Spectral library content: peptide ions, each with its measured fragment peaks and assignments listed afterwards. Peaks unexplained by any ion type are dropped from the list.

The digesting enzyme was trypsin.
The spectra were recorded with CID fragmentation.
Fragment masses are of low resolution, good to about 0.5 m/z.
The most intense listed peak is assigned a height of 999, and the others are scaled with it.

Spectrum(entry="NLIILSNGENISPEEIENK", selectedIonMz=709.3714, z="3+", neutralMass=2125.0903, mz_values=[1268.66, 1181.72, 1068.45, 950.22, 946.57, 945.50, 933.64, 893.59, 859.52, 858.44, 841.49, 836.85, 812.51, 780.58, 680.21, 634.73, 615.39, 591.40, 567.46, 473.36, 454.29, 429.82, 341.30], intensity_values=[143, 229, 286, 466, 164, 926, 125, 681, 189, 999, 148, 273, 129, 289, 143, 355, 169, 210, 172, 269, 136, 269, 205], label=["b12", "b11", "b10", "y17²⁺", "y8 M+1", "y8", "b17²⁺", "y16²⁺", "y7 M+1", "y7", "y7-NH3", "y15²⁺", "b15²⁺", "y14²⁺", "y12²⁺", "b12²⁺", "y5-NH3", "b11²⁺", "b5", "y8²⁺", "b4", "y7²⁺", "b3"])
Certainty: 0.99

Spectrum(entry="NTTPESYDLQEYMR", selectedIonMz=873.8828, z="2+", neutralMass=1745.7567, mz_values=[1532.75, 1531.65, 1431.64, 1430.65, 1333.68, 1278.59, 1261.57, 1205.56, 1204.56, 1149.59, 1132.55, 1118.51, 1117.53, 1004.52, 1003.43, 954.47, 864.96, 840.42, 839.46, 817.07, 793.37, 775.38, 766.52, 757.51, 727.29, 726.32, 716.02, 599.28, 598.34, 469.25, 317.20, 306.14, 299.04], intensity_values=[42, 58, 499, 758, 21, 24, 19, 76, 147, 29, 20, 49, 112, 35, 17, 171, 48, 29, 94, 30, 49, 130, 544, 339, 27, 110, 999, 22, 108, 75, 21, 21, 23], label=["y12 M+1", "y12", "y11 M+1", "y11", "y10", "b11", "b11-NH3", "y9 M+1", "y9", "b10", "b10-NH3", "y8 M+1", "y8", "b9-NH3", "b9-H2O", "y7", "precursor-H2O²⁺", "y6 M+1", "y6", "y13²⁺", "b7", "b7-H2O", "y12²⁺", "y12-H2O²⁺", "y5 M+1", "y5", "y11²⁺", "y4 M+1", "y4", "y3", "b3", "y2", "b3-H2O"])
Certainty: 0.99

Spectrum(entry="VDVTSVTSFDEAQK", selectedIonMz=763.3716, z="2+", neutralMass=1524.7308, mz_values=[1380.65, 1379.70, 1361.57, 1213.66, 1212.59, 1112.51, 1111.55, 1093.59, 1025.50, 1024.49, 937.27, 936.45, 926.45, 925.46, 918.50, 825.47, 824.37, 754.46, 738.49, 737.37, 702.37, 684.36, 656.43, 601.36, 590.30, 583.31, 502.23, 484.22, 475.25, 415.22, 397.24, 314.19], intensity_values=[39, 57, 29, 48, 180, 80, 224, 34, 40, 201, 35, 63, 203, 999, 46, 67, 389, 88, 41, 202, 91, 87, 79, 123, 173, 192, 53, 123, 65, 43, 33, 27], label=["b13 M+1", "b13", "b13-H2O", "y11 M+1", "y11", "y10 M+1", "y10", "y10-H2O", "y9 M+1", "y9", "b9 M+1", "b9", "y8 M+1", "y8", "b9-H2O", "y7 M+1", "y7", "precursor-H2O²⁺", "y6 M+1", "y6", "b7", "b7-H2O", "y12²⁺", "b6", "y5", "b6-H2O", "b5", "b5-H2O", "y4", "b4", "b4-H2O", "b3"])
Certainty: 0.99

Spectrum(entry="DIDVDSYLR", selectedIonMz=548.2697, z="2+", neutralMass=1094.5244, mz_values=[921.46, 868.45, 867.47, 849.52, 808.39, 753.58, 752.45, 654.30, 653.37, 645.38, 538.43, 451.28, 443.21, 415.17, 344.11, 288.18, 229.07, 201.06], intensity_values=[39, 54, 999, 26, 20, 14, 204, 30, 579, 30, 118, 31, 193, 76, 185, 30, 123, 214], label=["b8", "y7 M+1", "y7", "y7-H2O", "b7", "y6 M+1", "y6", "y5 M+1", "y5", "b6", "y4", "y3", "b4", "a4", "b3", "y2", "b2", "a2"])
Certainty: 0.99

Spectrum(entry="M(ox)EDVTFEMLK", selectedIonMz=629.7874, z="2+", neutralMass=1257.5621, mz_values=[1112.54, 1111.53, 983.52, 982.53, 868.40, 867.53, 850.33, 769.60, 768.48, 667.40, 621.00, 592.33, 574.36, 520.29, 491.16, 463.27, 392.20, 391.29, 277.07, 259.02], intensity_values=[87, 69, 106, 629, 65, 312, 290, 394, 999, 307, 468, 80, 88, 178, 196, 153, 204, 107, 103, 64], label=["b9", "y9", "y8 M+1", "y8", "b7", "y7", "b7-H2O", "y6 M+1", "y6", "y5", "precursor-H2O²⁺", "b5", "b5-H2O", "y4", "b4", "a4", "b3", "y3", "b2", "b2-H2O"])
Certainty: 0.99